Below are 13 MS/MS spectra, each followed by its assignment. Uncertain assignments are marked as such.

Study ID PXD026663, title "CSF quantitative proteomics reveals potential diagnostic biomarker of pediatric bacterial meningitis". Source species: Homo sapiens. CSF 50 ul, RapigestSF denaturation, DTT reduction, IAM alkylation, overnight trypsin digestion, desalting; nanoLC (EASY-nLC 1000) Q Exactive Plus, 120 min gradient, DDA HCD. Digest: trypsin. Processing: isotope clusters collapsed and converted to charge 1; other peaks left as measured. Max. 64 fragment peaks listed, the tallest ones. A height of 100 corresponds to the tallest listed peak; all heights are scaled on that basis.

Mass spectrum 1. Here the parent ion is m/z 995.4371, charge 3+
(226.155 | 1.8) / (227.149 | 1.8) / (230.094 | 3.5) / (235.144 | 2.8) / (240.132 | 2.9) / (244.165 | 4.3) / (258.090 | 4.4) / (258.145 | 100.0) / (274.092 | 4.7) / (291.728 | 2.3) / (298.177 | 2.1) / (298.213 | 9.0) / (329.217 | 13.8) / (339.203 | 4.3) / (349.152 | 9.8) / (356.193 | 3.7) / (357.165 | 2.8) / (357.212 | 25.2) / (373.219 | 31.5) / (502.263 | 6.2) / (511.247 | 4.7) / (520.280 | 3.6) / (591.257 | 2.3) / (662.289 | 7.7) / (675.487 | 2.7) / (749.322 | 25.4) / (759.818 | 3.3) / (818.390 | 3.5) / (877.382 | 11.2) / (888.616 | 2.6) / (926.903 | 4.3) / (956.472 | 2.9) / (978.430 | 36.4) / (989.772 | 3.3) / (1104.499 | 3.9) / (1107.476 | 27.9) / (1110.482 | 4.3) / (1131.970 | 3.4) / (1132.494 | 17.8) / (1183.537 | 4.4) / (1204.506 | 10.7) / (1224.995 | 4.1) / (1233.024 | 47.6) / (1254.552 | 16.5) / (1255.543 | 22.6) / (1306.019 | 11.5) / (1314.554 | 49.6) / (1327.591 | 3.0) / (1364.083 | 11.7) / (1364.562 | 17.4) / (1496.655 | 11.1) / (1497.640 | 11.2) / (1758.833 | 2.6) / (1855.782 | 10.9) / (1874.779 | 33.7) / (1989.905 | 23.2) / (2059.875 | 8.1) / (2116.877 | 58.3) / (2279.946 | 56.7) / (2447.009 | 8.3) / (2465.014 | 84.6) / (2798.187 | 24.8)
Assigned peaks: no assignments
Candidate: none found

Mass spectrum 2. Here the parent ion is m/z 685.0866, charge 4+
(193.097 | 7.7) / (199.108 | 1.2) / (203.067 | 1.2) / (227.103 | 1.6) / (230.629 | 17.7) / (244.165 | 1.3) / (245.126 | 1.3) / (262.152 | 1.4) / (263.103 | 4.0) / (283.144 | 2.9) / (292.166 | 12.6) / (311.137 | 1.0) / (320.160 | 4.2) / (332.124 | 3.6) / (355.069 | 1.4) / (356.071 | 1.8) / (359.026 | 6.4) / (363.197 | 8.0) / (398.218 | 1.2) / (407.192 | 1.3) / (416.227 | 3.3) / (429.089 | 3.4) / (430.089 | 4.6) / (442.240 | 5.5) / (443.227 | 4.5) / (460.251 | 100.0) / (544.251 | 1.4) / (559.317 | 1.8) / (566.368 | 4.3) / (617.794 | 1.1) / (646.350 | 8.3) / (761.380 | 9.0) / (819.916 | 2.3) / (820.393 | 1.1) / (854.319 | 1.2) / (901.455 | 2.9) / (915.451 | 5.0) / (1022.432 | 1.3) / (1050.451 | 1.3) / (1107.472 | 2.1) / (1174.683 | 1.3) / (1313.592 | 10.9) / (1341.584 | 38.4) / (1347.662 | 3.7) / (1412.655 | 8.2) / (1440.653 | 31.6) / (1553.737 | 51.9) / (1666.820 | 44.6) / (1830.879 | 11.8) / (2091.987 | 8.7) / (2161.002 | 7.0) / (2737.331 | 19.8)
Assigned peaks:
- y4, 460.251
- b13, 1553.737
- b14, 1666.820
- b11, 1341.584
- b12, 1440.653
- prec, 2737.331
- y4^2, 230.629
- a2, 292.166
- a11, 1313.592
- y7, 761.380
- b17, 2091.987
- y6, 646.350
- a12, 1412.655
- y3, 363.197
- a1, 193.097
- b18-H2O, 2161.002
- y4-H2O, 442.240
- b15^2, 915.451
- y4-NH3, 443.227
- b2, 320.160
- internal FD, 263.103
- internal YF-CO, 283.144
- b9, 1107.472
- y5, 559.317
- y2, 262.152
- b4, 544.251
- b8, 1050.451
- b3, 407.192
- y2-NH3, 245.126
- internal PT, 199.108
- internal DS, 203.067
- internal YF, 311.137
Candidate: [+57.0215]-YVSHFETEGPHVLLYFDSVPTSR (likely)

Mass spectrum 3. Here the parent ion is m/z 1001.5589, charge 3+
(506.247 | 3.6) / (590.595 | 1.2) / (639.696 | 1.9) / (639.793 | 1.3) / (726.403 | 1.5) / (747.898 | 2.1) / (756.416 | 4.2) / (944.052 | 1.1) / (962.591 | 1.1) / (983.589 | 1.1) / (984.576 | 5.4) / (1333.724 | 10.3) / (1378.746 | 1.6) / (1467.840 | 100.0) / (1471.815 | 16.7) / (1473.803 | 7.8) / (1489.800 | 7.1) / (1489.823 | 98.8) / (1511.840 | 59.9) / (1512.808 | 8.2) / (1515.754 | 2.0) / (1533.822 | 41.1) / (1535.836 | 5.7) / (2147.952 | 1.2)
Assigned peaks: no assignments
Candidate: none found

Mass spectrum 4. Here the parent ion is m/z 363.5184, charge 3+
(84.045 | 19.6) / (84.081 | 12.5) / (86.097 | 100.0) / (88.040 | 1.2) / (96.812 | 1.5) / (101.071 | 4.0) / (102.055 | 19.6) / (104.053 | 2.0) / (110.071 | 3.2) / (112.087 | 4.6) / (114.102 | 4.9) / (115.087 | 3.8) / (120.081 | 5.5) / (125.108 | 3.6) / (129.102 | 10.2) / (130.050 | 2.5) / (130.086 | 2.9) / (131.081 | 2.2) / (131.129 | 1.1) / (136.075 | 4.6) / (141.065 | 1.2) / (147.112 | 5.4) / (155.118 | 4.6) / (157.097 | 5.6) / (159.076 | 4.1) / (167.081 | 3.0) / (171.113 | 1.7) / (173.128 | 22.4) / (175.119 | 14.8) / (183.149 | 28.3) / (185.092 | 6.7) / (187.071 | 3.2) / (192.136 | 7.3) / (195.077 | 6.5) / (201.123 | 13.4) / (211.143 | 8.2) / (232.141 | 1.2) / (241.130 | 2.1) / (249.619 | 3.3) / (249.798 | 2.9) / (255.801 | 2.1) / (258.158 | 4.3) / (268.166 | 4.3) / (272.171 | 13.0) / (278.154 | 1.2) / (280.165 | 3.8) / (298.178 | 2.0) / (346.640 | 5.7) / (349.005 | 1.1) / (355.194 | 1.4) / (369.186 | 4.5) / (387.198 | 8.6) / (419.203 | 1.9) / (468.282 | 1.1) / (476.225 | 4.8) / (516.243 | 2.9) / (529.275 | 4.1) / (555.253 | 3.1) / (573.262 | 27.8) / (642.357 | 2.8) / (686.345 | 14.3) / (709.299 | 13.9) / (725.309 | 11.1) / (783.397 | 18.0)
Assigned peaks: no assignments
Candidate: unidentified

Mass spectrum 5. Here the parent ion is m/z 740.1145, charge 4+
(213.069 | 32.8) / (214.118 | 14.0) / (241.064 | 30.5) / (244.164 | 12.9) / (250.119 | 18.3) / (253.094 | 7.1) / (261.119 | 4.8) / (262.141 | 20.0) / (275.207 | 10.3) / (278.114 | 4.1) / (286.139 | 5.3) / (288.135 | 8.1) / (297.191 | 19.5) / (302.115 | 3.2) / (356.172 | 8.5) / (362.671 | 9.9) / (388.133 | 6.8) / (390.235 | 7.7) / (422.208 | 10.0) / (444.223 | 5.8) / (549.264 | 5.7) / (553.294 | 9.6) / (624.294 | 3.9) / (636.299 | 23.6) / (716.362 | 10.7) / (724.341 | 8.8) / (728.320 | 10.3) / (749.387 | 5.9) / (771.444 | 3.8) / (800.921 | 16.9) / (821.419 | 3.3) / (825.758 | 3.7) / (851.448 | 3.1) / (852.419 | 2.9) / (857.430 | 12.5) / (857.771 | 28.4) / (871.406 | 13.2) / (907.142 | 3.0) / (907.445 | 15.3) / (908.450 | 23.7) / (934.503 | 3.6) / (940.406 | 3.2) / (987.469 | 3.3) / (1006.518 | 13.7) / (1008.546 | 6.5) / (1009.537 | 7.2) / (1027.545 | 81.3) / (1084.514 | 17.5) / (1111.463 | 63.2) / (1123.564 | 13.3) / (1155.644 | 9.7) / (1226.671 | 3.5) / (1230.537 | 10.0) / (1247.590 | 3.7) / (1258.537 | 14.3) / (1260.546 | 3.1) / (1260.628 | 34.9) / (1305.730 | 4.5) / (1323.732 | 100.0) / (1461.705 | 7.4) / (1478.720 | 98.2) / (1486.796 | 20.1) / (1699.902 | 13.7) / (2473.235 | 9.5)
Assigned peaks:
- y11, 1323.732
- y8, 1027.545
- b10, 1111.463
- a2, 213.069
- b2, 241.064
- y22^3 13C, 857.771
- y12, 1486.796
- y2, 262.141
- internal PAK, 297.191
- internal NY-CO, 250.119
- y13^2, 800.921
- b11, 1258.537
- internal VN, 214.118
- y14, 1699.902
- y22^3, 857.430
- y5, 716.362
- b6, 728.320
- a11, 1230.537
- y9, 1155.644
- y4, 553.294
- y21, 2473.235
- y3, 390.235
- y17^2, 1009.537
- b3, 388.133
- y11-H2O, 1305.730
- internal NY, 278.114
- y10, 1226.671
- b8, 940.406
Candidate: C[+39.9949]PFPSRPDNGFVNYPAKPTLYYKDK (likely)

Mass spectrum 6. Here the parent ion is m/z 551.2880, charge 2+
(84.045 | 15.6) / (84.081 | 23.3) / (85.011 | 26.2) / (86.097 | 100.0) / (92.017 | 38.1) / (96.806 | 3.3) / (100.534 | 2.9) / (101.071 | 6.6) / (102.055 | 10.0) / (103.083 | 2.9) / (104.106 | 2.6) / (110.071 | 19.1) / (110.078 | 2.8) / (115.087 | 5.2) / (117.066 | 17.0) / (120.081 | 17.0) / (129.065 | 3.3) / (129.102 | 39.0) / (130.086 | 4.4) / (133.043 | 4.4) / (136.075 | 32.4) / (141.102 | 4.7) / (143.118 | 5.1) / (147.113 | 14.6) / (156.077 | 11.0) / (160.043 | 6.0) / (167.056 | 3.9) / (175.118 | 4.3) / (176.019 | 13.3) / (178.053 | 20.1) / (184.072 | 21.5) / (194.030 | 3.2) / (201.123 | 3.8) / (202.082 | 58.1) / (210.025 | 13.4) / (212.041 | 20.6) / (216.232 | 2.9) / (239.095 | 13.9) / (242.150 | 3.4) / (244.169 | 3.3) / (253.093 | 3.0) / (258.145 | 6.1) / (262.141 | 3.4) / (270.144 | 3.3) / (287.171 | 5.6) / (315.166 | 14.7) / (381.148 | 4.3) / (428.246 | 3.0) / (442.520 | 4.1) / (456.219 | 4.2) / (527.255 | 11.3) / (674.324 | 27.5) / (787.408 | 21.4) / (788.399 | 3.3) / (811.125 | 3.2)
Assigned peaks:
- imm. L/I, 86.097
- b2, 202.082
- y1-H2O, 129.102
- y6, 674.324
- imm. K-NH3, 84.081
- b2-H2O, 184.072
- y7, 787.408
- imm. H, 110.071
- a1, 117.066
- imm. F, 120.081
- b3, 315.166
- y1, 147.113
- y5, 527.255
- internal AG-CO, 101.071
- a3, 287.171
- y1-NH3, 130.086
- internal AGHD, 381.148
- y4, 456.219
- y2, 262.141
- internal AG, 129.065
- internal HD, 253.093
- b4, 428.246
Candidate: [+57.0215]-SGIIFAGHDK (likely)

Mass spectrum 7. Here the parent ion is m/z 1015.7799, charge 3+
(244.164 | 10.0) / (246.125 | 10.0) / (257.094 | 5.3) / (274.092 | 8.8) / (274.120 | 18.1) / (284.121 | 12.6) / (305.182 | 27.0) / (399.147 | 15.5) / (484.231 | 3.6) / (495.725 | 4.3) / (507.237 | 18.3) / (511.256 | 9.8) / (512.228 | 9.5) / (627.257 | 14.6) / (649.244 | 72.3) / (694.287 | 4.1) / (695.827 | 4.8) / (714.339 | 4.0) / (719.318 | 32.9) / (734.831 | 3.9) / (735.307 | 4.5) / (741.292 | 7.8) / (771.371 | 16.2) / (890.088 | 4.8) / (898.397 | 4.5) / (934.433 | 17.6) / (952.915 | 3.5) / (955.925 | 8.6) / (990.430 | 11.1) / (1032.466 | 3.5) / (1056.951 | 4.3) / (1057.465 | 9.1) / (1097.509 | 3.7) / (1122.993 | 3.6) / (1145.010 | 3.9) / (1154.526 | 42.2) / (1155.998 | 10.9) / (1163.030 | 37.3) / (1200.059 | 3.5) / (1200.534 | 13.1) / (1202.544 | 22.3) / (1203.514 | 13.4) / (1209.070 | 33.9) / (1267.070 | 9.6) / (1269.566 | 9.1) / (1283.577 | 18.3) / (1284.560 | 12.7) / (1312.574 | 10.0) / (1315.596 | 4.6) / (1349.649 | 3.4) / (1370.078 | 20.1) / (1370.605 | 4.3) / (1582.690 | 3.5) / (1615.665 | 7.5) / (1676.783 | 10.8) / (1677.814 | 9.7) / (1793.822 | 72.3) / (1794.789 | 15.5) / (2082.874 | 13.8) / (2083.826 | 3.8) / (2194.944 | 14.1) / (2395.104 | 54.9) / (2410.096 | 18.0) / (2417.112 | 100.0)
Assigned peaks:
- y10, 1154.526
- y11, 1283.577
- b2, 274.120
- y8, 934.433
- y7, 771.371
- y15, 1794.789
- y20-H2O^2, 1203.514
- y22^2, 1284.560
- y19^2, 1155.998
- a2, 246.125
- b7, 735.307
- y6, 714.339
- y17, 2083.826
- y9, 1097.509
Candidate: LC[+57.0215]M[+15.9949]GSGLNLC[+57.0215]EPNNK[+58.0055]EGYYGYTGAFR (unlikely)

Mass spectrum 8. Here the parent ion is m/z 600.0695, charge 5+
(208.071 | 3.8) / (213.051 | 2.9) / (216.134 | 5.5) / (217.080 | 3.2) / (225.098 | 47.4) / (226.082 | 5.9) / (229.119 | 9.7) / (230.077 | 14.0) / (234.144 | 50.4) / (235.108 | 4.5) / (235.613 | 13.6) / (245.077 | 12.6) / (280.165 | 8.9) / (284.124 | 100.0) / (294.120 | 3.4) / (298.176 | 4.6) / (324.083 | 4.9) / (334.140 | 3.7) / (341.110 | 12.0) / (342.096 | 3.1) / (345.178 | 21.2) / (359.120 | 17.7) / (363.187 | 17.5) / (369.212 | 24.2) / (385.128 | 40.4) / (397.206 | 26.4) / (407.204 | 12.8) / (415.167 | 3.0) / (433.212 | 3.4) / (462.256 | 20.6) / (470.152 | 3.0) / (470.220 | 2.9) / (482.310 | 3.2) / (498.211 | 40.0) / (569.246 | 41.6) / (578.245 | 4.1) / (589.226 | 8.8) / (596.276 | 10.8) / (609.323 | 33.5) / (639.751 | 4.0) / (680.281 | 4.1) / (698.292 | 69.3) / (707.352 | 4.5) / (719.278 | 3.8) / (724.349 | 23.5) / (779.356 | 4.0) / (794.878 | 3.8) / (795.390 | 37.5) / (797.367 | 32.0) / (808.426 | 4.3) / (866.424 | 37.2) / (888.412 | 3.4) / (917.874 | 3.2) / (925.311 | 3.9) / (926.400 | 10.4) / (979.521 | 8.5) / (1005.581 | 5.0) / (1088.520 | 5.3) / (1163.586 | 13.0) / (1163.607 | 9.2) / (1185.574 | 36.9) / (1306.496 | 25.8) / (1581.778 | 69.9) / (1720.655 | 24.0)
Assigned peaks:
- y15, 1581.778
- b6, 698.292
- y2, 234.144
- b2, 225.098
- b5, 569.246
- b3, 385.128
- b4, 498.211
- y7, 795.390
- y8, 866.424
- y5, 609.323
- b7, 797.367
- internal PSLA, 369.212
- b15, 1720.655
- y6, 724.349
- y3-H2O, 345.178
- y4, 462.256
- internal END, 359.120
- y3, 363.187
- internal ND, 230.077
- y11, 1163.586
- internal DE, 245.077
- internal END-H2O, 341.110
- b8, 926.400
- internal EV, 229.119
- internal LPS-H2O, 280.165
- y9, 979.521
- y2-H2O, 216.134
- internal LPS, 298.176
- y13^2, 707.352
- b6-H2O, 680.281
- b10^2, 578.245
- b7-H2O, 779.356
- internal ADF, 334.140
- internal ES, 217.080
- a4, 470.220
Candidate: SHC[+57.0215]IAEVENDEMPADLPSLAADFVESK, carrying a sodium ion in place of a proton (+21.982 Da) at an undetermined site (probable)

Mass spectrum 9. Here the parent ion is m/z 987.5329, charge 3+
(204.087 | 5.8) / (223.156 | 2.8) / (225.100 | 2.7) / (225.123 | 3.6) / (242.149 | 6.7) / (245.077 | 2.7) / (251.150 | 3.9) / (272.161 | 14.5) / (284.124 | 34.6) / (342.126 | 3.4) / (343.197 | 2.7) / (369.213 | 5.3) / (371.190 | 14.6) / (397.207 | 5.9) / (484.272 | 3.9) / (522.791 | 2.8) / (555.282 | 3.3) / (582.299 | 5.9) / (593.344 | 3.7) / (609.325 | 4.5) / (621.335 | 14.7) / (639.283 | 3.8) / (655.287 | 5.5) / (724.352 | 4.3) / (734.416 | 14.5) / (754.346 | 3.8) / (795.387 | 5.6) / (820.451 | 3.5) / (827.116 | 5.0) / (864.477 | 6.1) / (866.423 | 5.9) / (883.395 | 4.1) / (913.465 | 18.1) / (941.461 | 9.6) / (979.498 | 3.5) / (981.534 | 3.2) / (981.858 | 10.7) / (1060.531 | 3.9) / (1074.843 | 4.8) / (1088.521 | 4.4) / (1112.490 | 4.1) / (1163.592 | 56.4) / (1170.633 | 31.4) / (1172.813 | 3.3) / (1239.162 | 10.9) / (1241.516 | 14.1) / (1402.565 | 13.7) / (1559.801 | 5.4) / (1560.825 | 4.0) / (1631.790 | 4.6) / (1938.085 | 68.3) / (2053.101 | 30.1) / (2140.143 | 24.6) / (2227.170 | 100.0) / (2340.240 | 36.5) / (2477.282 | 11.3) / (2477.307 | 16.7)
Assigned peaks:
- y20, 2227.170
- y17, 1938.085
- y21, 2340.240
- y21^2, 1170.633
- y18, 2053.101
- y19, 2140.143
- y22, 2477.307
- b5, 621.335
- b3, 371.190
- b6, 734.416
- y22^2, 1239.162
- prec-NH3^3, 981.858
- b2, 242.149
- b4, 484.272
- internal LH, 251.150
- b2-NH3, 225.123
- prec-H2O^3, 981.534
- internal LH-CO, 223.156
- a3, 343.197
Candidate: LQELHLSSN[+0.9840]GLESLSPEFLRPVPQLR (unlikely); LQELHLSSNGLESLSPEFLRPVPQ[+0.9840]LR (unlikely)

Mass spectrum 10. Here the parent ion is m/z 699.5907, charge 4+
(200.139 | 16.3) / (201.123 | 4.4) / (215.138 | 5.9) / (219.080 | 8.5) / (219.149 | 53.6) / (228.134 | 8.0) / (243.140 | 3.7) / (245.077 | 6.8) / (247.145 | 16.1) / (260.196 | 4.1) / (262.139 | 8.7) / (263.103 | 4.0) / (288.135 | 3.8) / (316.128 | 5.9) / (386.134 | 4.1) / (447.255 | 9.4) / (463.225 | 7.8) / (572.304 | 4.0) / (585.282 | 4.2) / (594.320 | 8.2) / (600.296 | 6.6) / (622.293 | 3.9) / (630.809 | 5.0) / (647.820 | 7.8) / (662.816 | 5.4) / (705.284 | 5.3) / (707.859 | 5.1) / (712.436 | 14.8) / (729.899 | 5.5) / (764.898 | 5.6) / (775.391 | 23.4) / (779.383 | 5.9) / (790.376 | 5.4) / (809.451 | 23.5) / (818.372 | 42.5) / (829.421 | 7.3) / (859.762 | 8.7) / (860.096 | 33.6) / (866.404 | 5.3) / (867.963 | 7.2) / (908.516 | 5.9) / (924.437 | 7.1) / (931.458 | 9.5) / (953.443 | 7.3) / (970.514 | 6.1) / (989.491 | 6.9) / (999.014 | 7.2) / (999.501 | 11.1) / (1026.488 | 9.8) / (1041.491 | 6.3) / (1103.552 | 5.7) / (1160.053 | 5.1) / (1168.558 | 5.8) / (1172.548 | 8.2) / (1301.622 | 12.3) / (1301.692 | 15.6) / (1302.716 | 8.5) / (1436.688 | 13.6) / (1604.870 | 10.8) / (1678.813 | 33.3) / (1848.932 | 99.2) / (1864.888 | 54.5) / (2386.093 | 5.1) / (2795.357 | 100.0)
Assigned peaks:
- y15, 1864.888
- b8, 818.372
- y14, 1678.813
- y13^2, 775.391
- y12, 1436.688
- b9, 931.458
- y4, 447.255
- y22^3, 859.762
- y2, 262.139
- b2, 219.080
- y5, 594.320
- y15-NH3^2, 924.437
- y16^2, 989.491
- y18^2, 1103.552
- a8, 790.376
- b7, 705.284
- y15^3, 622.293
Candidate: SMGGKEDLIWELLNQAQEHFGKDK and a sodium ion in place of a proton (+21.982 Da), position not fixed by the fragments (possible)

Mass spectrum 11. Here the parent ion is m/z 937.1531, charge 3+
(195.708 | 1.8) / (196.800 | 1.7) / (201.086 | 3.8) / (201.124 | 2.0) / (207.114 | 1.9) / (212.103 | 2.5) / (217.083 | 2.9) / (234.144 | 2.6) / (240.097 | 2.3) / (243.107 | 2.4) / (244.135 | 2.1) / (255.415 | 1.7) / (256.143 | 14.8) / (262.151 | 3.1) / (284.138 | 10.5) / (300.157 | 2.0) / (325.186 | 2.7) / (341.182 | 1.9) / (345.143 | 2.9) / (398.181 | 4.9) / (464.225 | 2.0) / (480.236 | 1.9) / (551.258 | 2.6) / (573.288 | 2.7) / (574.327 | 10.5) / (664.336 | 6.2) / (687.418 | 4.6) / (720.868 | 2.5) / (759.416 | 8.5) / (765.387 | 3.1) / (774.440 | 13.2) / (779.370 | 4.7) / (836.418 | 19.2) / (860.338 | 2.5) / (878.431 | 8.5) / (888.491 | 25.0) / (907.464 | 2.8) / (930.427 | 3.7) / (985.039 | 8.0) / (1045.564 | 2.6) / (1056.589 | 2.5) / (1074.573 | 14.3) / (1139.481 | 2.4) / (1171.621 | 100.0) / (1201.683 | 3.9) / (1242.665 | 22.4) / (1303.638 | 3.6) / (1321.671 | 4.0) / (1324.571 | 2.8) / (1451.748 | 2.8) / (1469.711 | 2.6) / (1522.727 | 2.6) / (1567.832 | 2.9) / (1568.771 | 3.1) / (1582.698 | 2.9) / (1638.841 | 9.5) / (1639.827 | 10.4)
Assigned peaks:
- y10, 1171.621
- y8, 888.491
- y11, 1242.665
- internal PW-CO, 256.143
- y9, 1074.573
- y7, 774.440
- y5, 574.327
- internal PW, 284.138
- b15, 1638.841
- b7, 759.416
- internal PWN, 398.181
- y6, 687.418
- b12, 1321.671
- b12-H2O, 1303.638
- b10-H2O, 1056.589
- internal SL, 201.124
Candidate: LQD[-18.0106]GLLHITTC[+57.0215]SFVAPWNSLSLAQR (unlikely)

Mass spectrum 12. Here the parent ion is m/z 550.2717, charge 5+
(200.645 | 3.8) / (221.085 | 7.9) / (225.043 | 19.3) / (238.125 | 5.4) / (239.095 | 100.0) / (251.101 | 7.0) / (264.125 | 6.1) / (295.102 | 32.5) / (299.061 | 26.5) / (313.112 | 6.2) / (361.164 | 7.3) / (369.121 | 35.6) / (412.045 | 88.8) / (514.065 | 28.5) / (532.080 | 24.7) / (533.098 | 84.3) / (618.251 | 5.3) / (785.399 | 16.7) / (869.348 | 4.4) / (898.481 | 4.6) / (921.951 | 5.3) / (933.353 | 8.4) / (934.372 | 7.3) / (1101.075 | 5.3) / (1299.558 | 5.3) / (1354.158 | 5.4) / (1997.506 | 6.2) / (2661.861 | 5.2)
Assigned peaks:
- y6, 785.399
- b7, 933.353
- b2, 361.164
- b4, 618.251
- y7, 898.481
Candidate: [+57.0215]-RM[+15.9949]PC[+57.0215]AEDYLSVVLNQLC[+57.0215]VLHEK (unlikely)

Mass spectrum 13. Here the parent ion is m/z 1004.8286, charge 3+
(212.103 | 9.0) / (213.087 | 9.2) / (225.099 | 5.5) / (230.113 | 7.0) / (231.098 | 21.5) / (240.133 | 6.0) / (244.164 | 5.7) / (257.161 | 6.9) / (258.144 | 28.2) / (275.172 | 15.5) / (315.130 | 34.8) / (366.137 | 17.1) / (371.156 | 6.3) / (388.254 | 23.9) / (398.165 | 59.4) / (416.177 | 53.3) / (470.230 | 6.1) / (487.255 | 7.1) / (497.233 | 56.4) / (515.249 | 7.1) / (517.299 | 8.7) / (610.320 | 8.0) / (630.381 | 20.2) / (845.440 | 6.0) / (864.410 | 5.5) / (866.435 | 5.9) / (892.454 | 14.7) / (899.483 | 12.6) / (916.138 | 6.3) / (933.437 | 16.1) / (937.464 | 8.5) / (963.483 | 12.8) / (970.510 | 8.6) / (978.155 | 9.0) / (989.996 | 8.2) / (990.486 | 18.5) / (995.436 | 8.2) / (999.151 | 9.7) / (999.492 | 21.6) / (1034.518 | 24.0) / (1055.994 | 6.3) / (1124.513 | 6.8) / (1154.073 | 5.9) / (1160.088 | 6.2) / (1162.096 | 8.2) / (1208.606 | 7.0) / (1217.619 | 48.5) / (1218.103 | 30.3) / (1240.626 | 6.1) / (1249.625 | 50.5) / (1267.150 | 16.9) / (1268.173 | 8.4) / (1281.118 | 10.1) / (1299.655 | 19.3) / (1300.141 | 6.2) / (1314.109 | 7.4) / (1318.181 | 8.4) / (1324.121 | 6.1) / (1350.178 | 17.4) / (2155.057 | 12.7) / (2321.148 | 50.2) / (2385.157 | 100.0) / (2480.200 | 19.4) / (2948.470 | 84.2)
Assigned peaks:
- y20, 2385.157
- b4-H2O, 398.165
- b5-H2O, 497.233
- b4, 416.177
- y21^2, 1249.625
- y20-CH4SO, 2321.148
- y21-CH4SO^2, 1217.619
- b3, 315.130
- y2-NH3, 258.144
- y9, 1034.518
- y3, 388.254
- prec-NH3^3 13C, 999.492
- internal TE, 231.098
- y5, 630.381
- y21-H2O, 2480.200
- b16^2, 933.437
- y2, 275.172
- y7, 892.454
- y8, 963.483
- y18, 2155.057
- y8-CH4SO, 899.483
- prec-NH3^3, 999.151
- internal TE-H2O, 213.087
- internal QT-H2O, 212.103
- y4, 517.299
- b17^2, 989.996
- b9, 995.436
- b6-H2O, 610.320
- a5, 487.255
- b5, 515.249
- internal QT, 230.113
- y2-H2O, 257.161
- y21-H2O^2, 1240.626
Candidate: ADQTVLTEDEKKELENLAAM[+15.9949]DLELQK plus a sodium ion in place of a proton (+21.982 Da), site not determined (probable)